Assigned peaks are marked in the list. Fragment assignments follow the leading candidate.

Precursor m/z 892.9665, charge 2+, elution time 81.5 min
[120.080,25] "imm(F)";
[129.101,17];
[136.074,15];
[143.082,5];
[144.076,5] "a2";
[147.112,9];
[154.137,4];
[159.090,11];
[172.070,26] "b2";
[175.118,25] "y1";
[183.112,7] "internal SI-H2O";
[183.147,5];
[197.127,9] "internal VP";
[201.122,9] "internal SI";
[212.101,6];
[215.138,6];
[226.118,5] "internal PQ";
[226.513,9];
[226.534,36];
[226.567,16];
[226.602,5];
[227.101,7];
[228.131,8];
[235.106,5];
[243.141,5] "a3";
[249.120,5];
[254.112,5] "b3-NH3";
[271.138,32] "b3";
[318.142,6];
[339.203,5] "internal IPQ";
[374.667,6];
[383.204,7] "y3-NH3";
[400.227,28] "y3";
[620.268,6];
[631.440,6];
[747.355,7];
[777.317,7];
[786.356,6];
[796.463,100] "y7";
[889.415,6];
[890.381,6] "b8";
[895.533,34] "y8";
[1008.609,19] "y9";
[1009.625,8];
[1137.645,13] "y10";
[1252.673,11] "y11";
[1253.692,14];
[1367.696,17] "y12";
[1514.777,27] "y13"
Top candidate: NGVFDDEIVPVSIPQR
Match probability: 99%
Lower-ranked matches: none
Elemental formula: C79H125N21O26; Theoretical neutral mass: 1783.9105 Da; Explained intensity: 64%; Bond coverage: 10 of 15; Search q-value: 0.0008; Observed mass: 1783.918 Da

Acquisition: Proteins run on SDS-PAGE (short or long migration), excised from a single band, with or without cysteine reduction/alkylation, trypsin digestion; Orbitrap Exploris 480 data-dependent acquisition. Experimental condition: material: tomb wall material. The proteins underwent trypsin digestion. MS used: Orbitrap Exploris 480.